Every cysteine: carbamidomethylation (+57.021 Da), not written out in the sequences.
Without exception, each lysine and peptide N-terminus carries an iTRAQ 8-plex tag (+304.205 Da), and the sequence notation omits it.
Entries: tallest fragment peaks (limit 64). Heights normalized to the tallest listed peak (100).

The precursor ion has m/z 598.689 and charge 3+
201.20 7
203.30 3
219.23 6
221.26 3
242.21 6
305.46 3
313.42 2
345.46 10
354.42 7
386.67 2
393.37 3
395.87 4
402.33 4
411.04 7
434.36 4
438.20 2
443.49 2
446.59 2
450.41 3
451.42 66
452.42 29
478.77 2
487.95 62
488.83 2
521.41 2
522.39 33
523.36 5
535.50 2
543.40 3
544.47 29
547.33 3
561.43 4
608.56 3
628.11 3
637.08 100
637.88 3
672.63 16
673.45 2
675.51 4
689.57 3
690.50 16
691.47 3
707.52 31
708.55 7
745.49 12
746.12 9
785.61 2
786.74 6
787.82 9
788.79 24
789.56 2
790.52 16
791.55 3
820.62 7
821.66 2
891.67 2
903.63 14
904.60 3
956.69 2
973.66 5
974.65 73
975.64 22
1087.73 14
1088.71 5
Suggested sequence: ELQDLALQGAK (confident)
Elemental formula: C65[13C]14H136N20[15N]2O24; Calculated monoisotopic mass: 1793.0508 Da; Intensity explained: 75%; Cleavages seen: 9 of 10; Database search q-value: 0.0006; Protein match: Chromogranin-A (Chga, P10354); Location: 78-88
Peak identities:
y1 451.42
y2 522.39
y4 707.52
y4(2+) 354.42
y5 820.62
y5(2+) 411.04
y6 891.67
b2 547.33
b3 675.51
b4 790.52
b5 903.63
b6 974.65
b6(2+) 487.95
b7 1087.73
b7(2+) 544.47
b8(2+) 608.56
b9(2+) 637.08
b10(2+) 672.63
y3-H2O 561.43
y4-H2O 689.57
y4-NH3 690.50
y2 M+1 523.36
y4-NH3 M+1 691.47
y4 M+1 708.55
b4 M+1 791.55
y5 M+1 821.66
b5 M+1 904.60
b6 M+1 975.64
b7 M+1 1088.71

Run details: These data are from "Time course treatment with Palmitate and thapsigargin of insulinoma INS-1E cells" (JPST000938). This one is from Rattus rattus. Sample conditions: material: INS-1E insulinoma cells; strain: INS-1E. Digestion protease: trypsin. Acquisition: CID on LTQ Orbitrap Velos. Fragments were measured at unit resolution, so match them within 0.5 m/z.